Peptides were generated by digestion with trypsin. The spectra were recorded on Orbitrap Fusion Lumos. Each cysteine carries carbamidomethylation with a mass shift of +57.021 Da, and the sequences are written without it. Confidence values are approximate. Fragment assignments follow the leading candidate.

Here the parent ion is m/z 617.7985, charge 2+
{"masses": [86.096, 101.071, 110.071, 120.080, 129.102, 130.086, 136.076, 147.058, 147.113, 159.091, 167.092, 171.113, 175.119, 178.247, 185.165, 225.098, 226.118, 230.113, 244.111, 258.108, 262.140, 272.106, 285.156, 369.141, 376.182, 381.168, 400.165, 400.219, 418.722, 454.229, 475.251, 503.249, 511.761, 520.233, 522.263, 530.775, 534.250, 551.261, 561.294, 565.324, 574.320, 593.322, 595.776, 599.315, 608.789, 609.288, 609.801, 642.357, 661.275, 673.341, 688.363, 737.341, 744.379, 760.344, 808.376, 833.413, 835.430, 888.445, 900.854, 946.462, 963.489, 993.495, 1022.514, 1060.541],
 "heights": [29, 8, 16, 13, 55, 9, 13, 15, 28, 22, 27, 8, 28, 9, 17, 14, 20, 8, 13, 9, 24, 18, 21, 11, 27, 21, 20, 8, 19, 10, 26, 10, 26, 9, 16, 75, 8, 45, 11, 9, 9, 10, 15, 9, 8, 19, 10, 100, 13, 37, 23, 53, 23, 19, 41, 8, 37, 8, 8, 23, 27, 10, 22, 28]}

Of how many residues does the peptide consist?
Number of residues: 10.

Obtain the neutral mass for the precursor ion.
1233.582 Da, found by subtracting 1.00728 from the m/z and multiplying the difference by 2.

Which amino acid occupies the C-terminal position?
Lysine, i.e. K.

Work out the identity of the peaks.
* 147.113 = y1
* 262.140 = y2
* 376.182 = y3
* 475.251 = y4
* 574.320 = y5
* 688.363 = y6
* 835.430 = y7
* 963.489 = y8
* 1060.541 = y9
* 530.775 = y9^2
* 272.106 = b2
* 400.165 = b3
* 661.275 = b5
* 760.344 = b6
* 129.102 = y1-18
* 130.086 = y1-17
* 946.462 = y8-17
* 522.263 = y9-17^2
* 147.058 = a1
* 244.111 = a2
* 608.789 = precursor-18^2
* 609.288 = precursor-17^2
* 101.071 = immonium Q
* 120.080 = immonium F

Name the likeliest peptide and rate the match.
[+43.0058]-MPQFNVVNDK, probability 90%

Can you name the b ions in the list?
b2, b3, b5 and b6.

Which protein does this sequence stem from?
Uncharacterized protein (CTM46_11155, A0A2D3LN79), residues 308 to 317; the same sequence is also encoded elsewhere (other genes: 11).

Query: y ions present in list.
y1, y2, y3, y4, y5, y6, y7, y8 and y9.

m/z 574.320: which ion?
Ion: y5. m/z: 574.320. Corresponds to the last 5 residues (VVNDK), charge 1+.